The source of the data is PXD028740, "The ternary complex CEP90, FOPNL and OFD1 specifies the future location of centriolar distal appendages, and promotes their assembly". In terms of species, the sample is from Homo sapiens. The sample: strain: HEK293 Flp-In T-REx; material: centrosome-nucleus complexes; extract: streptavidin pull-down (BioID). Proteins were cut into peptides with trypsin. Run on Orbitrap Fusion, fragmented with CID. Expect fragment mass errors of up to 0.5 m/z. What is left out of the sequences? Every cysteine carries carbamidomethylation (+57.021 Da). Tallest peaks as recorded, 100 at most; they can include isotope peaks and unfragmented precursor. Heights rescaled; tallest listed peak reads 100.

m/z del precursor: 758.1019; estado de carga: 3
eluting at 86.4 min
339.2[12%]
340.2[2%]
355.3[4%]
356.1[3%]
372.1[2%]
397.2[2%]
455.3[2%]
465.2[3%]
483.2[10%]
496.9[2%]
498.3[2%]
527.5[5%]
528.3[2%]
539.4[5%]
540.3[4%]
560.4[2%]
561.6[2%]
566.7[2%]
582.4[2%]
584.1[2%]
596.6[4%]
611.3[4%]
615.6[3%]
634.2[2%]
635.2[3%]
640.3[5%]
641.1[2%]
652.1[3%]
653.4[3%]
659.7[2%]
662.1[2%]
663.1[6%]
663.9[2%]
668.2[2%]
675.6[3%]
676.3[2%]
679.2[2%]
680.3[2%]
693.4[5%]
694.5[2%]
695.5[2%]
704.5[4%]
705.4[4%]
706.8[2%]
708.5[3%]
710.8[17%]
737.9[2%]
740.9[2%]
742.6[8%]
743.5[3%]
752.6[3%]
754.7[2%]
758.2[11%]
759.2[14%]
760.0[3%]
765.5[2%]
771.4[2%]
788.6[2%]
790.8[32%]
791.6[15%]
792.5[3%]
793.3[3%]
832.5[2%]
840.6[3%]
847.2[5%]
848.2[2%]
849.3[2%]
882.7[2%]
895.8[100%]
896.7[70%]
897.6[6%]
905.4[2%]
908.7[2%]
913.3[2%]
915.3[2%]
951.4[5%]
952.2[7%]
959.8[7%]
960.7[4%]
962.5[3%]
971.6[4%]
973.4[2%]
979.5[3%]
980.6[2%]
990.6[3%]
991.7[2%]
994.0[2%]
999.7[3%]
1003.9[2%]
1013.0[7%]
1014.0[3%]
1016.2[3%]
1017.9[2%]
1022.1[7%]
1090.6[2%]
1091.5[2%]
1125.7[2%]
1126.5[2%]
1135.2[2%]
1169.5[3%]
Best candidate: GSPLQPIPASPPPQIPPGLRPR (confidence 99%)
Calculated mass: 2271.2852 Da
Bond coverage: 3 of 21
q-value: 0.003
Observed mass: 2271.284 Da
Order not fixed by the main ion series: G1-L4, P6-I7, P8-R22
Assigned peaks:
m/z 355.3: b4
m/z 483.2: b5
m/z 693.4: b7
m/z 694.5: b7 isotope
m/z 790.8: y15^2+
m/z 895.8: y17^2+